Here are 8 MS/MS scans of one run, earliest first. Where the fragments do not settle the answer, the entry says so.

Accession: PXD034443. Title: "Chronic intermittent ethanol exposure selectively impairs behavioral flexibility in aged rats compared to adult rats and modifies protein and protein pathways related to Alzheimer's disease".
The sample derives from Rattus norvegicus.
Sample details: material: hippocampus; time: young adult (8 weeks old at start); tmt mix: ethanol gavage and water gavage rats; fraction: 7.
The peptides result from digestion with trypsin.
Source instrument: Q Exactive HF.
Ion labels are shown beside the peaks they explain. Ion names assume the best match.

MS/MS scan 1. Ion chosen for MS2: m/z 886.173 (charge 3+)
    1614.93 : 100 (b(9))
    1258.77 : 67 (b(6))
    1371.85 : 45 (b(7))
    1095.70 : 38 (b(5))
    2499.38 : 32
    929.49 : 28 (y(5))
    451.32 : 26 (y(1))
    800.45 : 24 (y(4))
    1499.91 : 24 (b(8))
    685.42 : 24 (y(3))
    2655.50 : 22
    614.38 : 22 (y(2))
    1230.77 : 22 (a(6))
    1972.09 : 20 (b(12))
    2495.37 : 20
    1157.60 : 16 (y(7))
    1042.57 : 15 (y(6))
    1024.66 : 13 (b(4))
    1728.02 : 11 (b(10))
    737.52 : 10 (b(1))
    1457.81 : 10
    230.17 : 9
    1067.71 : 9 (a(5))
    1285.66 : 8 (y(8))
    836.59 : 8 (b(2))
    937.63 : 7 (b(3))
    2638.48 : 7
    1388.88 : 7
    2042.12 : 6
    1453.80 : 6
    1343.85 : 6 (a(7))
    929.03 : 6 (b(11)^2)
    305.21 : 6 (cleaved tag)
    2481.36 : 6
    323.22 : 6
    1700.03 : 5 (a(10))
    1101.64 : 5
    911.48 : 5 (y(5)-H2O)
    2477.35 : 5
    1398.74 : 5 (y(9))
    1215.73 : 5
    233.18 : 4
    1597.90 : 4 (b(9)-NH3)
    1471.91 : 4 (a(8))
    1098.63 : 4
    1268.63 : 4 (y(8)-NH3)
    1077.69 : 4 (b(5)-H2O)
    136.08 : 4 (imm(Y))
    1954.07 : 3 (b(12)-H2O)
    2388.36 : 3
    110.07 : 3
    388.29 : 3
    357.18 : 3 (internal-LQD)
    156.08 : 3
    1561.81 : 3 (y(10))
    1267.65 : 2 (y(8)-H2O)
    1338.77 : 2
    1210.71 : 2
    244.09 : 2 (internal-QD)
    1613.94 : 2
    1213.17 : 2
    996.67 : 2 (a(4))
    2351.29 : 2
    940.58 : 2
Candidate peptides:
#1 (+304.21)-K(+304.21)VTSAYLQDIEDAYK(+304.21): 0.99
Mods: a TMTpro tag on the N-terminus, a TMTpro tag on K1 and a TMTpro tag on K15 | Backbone bonds with an ion: 14 of 14 | Observed mass: 2655.497 Da

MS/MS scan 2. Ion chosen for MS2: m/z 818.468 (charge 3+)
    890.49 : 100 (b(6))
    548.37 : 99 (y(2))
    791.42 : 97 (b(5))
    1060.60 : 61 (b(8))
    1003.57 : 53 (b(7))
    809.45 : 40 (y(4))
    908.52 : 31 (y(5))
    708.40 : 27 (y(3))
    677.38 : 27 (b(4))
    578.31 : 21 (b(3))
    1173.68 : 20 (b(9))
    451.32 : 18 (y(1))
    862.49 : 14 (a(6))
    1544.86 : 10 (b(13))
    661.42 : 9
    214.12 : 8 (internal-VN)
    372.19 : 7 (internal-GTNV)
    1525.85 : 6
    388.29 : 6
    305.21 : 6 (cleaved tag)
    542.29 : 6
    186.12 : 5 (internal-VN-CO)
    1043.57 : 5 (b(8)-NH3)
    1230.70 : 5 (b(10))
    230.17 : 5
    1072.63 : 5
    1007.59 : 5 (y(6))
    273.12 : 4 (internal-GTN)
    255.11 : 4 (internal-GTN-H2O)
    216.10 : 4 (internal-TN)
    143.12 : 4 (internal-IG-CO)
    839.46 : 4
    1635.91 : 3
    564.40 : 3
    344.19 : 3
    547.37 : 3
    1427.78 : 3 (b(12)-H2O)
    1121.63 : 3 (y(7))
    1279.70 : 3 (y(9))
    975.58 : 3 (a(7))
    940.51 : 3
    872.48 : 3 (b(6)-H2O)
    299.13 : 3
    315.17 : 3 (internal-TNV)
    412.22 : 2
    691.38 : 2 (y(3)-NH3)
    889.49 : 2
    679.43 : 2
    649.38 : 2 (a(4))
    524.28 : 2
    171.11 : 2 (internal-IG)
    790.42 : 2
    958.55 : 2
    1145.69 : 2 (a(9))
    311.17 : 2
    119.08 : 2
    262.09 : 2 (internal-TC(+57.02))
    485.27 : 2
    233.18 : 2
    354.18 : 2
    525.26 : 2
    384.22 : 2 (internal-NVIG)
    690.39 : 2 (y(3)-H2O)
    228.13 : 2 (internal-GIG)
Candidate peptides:
#1 (+304.21)-GSEVNVIGIGTNVVTC(+57.02)PK(+304.21) selected as M+1: 0.90
Mods: a TMTpro tag on the N-terminus, carbamidomethylation on C16 and a TMTpro tag on K18 | Backbone bonds with an ion: 15 of 17 | Observed mass: 2452.382 Da (M+1 peak)

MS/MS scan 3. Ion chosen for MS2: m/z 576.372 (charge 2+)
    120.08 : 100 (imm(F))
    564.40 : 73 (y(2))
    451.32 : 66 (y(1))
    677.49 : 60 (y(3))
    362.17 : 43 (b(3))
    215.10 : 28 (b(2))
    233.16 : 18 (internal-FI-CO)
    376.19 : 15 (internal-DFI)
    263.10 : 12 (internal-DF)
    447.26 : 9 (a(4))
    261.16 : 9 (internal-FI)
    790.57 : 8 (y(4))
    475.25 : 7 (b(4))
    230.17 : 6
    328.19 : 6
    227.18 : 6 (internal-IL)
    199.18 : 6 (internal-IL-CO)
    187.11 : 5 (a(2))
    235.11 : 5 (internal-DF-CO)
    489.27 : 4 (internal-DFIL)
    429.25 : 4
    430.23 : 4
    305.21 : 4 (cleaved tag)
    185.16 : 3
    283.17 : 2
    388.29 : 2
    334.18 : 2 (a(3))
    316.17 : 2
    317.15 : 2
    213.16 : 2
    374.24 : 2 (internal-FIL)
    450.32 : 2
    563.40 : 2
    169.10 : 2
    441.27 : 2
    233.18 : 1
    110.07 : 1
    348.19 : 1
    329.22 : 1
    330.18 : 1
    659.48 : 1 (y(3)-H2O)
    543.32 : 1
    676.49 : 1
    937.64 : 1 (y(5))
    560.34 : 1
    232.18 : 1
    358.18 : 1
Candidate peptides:
#1 VDFILLK(+304.21): 0.80
#2 VDFIIIK(+304.21): 0.15
These differ only by I and L, which have the same mass.
Observed mass: 1150.729 Da

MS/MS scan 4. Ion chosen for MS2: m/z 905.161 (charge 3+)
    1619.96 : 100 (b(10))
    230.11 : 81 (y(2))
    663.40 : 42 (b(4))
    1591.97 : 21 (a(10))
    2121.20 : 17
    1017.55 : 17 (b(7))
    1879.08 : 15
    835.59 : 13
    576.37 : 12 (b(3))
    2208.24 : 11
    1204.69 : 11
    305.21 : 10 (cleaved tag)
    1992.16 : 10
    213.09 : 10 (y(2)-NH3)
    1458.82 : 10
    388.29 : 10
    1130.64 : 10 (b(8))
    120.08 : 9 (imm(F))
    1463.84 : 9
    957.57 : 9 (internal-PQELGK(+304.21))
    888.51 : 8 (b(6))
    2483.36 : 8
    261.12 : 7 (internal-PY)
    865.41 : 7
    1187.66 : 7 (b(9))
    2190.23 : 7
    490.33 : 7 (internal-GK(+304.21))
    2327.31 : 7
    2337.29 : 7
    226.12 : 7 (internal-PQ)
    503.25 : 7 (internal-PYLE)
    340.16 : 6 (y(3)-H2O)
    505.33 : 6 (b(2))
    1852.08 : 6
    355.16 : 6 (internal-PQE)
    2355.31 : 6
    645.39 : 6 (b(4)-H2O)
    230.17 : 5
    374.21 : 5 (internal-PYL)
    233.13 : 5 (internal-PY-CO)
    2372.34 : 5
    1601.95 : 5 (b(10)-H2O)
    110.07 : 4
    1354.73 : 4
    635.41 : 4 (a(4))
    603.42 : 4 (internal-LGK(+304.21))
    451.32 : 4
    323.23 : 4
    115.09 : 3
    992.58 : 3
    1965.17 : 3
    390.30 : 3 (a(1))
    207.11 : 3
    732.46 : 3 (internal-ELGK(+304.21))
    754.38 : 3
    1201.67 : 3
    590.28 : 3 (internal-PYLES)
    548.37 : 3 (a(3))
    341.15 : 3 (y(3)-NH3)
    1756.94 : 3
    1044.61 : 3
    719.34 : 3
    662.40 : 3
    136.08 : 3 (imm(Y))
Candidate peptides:
#1 (+304.21)-LSASPQELGK(+304.21)PYLESFQPN: 0.99
Mods: a TMTpro tag on the N-terminus and a TMTpro tag on K10 | Backbone bonds with an ion: 9 of 18 | Observed mass: 2712.461 Da

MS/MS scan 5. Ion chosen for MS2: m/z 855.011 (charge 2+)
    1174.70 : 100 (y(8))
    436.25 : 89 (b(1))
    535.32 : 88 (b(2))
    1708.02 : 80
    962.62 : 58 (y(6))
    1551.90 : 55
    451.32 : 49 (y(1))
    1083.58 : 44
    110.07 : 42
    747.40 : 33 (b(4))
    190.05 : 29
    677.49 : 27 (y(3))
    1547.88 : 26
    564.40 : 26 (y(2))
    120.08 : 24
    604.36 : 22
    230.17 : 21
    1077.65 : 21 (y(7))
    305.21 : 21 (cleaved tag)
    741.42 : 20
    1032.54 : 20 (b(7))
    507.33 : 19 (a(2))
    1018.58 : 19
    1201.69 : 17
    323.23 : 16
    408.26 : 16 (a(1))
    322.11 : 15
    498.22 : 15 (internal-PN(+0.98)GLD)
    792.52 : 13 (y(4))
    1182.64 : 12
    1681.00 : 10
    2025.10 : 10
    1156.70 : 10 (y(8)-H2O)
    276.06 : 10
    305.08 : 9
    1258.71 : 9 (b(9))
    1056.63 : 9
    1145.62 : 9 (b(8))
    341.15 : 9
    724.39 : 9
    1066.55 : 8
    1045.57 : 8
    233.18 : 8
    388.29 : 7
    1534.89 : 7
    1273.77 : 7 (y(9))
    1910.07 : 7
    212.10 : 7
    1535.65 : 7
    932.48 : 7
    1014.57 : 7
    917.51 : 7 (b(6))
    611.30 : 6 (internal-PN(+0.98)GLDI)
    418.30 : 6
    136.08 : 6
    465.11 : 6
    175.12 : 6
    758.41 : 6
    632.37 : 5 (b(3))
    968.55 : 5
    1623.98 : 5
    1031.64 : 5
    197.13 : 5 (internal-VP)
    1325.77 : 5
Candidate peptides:
#1 (+304.21)-MVPN(+0.98)GLDILK(+304.21): 0.99
Mods: a TMTpro tag on the N-terminus, deamidation on N4 and a TMTpro tag on K10 | Backbone bonds with an ion: 8 of 9 | Observed mass: 1708.007 Da

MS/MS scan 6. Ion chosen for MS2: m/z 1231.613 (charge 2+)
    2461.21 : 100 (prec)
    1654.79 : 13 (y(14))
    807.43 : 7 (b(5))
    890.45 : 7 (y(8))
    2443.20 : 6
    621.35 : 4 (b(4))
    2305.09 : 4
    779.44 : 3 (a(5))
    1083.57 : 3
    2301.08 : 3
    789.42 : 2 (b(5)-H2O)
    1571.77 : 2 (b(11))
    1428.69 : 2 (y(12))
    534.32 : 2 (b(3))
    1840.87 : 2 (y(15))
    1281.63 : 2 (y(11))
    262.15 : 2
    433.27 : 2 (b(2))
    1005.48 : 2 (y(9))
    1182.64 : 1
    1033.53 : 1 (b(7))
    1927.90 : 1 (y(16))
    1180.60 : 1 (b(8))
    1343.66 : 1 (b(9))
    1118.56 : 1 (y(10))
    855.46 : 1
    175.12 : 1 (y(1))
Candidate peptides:
#1 (+304.21)-GATSWPEFYIDQLNSMAAR selected as M+1: 0.99
Mods: a TMTpro tag on the N-terminus | Backbone bonds with an ion: 10 of 18 | Observed mass: 2461.211 Da (M+1 peak)

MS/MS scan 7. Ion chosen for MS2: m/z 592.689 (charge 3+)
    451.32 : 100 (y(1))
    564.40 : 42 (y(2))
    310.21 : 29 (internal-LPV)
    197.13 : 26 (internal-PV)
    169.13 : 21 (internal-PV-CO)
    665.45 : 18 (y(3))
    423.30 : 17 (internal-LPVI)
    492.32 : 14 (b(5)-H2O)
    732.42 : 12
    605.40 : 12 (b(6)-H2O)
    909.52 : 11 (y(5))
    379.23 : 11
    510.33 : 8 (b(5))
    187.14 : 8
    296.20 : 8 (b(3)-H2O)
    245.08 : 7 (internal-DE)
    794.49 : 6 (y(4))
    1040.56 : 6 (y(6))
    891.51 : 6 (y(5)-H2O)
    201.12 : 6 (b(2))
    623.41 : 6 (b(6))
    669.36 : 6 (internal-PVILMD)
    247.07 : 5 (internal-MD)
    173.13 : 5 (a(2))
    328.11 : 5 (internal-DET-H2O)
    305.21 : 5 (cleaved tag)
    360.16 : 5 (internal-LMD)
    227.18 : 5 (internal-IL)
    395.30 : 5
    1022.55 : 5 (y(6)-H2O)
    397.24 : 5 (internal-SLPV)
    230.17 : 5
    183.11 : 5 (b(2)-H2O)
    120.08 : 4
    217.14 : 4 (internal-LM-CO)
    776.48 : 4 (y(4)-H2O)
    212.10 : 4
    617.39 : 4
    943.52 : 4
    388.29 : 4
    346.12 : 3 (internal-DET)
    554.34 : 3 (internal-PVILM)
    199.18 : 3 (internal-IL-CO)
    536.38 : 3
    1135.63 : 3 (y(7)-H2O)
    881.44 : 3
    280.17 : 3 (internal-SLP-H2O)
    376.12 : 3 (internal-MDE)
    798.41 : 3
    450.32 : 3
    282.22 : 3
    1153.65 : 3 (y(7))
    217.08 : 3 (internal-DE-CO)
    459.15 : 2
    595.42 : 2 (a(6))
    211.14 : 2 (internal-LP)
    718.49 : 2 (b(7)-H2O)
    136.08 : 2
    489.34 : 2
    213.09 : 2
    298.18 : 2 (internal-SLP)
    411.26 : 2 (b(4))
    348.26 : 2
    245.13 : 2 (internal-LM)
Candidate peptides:
#1 ISLPVILMDETLK(+304.21): 0.99
Mods: a TMTpro tag on K13 | Backbone bonds with an ion: 10 of 12 | Observed mass: 1775.045 Da

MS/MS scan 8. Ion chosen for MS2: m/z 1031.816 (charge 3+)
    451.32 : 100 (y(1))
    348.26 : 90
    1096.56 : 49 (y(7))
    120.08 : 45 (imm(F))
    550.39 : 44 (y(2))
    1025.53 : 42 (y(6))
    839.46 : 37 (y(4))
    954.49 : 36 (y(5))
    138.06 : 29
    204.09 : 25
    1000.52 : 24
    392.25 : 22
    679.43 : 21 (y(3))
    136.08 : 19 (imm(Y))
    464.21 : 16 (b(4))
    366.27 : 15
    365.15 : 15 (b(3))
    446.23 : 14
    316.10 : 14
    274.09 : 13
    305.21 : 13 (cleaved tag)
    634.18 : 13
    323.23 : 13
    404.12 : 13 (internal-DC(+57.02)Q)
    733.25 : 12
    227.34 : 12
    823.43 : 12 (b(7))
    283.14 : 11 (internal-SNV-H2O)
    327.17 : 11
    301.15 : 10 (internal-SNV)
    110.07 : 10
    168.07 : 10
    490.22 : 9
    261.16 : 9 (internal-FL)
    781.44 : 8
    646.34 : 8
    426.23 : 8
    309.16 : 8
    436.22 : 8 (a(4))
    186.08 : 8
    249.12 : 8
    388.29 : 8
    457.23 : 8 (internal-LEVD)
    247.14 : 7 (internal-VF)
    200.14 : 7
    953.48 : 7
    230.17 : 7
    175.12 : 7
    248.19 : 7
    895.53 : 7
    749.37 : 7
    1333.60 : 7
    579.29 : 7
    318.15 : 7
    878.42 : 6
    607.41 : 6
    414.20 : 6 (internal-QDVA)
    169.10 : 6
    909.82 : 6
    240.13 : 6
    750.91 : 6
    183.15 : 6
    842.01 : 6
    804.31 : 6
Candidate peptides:
#1 YSNVVFLEVDVDDC(+57.02)QDVAADC(+57.02)EVK(+304.21): 0.90
Mods: carbamidomethylation on C14, carbamidomethylation on C21 and a TMTpro tag on K24 | Backbone bonds with an ion: 10 of 23 | Observed mass: 3092.426 Da